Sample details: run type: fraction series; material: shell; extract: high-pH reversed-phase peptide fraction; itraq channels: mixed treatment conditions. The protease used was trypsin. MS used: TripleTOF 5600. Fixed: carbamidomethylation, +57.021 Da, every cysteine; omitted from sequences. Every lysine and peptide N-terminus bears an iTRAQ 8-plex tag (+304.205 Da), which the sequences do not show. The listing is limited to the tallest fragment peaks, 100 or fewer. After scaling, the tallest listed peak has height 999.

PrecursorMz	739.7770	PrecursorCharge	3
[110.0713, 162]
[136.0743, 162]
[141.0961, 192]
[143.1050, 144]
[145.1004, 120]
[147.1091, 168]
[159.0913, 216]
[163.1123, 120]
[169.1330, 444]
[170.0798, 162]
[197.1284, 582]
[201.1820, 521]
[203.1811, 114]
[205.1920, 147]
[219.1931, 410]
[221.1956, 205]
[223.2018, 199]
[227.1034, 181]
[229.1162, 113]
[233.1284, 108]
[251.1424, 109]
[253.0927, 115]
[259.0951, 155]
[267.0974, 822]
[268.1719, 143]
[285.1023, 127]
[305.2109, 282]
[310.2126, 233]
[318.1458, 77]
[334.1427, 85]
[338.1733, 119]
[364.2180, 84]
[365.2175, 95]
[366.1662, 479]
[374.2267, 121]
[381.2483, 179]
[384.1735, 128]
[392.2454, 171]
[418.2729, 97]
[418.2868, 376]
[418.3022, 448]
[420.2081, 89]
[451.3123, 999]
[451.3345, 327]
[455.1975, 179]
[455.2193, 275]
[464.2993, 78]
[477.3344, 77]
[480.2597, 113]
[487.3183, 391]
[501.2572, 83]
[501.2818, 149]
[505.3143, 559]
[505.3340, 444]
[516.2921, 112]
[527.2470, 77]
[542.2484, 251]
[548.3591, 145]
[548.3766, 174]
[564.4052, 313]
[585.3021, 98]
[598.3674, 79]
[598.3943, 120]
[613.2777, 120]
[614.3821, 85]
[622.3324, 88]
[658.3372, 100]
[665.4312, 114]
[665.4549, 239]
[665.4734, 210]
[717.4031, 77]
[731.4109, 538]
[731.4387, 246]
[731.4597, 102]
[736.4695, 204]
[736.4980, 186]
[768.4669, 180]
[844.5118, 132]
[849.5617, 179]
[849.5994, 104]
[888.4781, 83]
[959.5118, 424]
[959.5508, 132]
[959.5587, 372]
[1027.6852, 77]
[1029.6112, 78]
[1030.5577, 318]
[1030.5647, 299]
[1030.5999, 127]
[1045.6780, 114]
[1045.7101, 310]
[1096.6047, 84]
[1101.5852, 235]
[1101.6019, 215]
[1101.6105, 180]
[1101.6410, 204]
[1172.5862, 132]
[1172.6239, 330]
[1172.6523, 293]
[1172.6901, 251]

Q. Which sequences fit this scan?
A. LSPELDAAAPVLATLK [very strong]

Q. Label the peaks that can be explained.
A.
* 451.3123 = y1
* 564.4052 = y2
* 665.4549 = y3
* 736.4980 = y4
* 849.5617 = y5
* 1045.6780 = y7
* 418.3022 = b1
* 505.3340 = b2
* 731.4109 = b4
* 844.5118 = b5
* 959.5508 = b6
* 1030.5647 = b7
* 1101.6105 = b8
* 1172.6523 = b9
* 1027.6852 = y7-H2O
* 487.3183 = b2-H2O
* 477.3344 = a2
* 310.2126 = int. PVL
* 381.2483 = int. APVL
* 455.2193 = int. PELD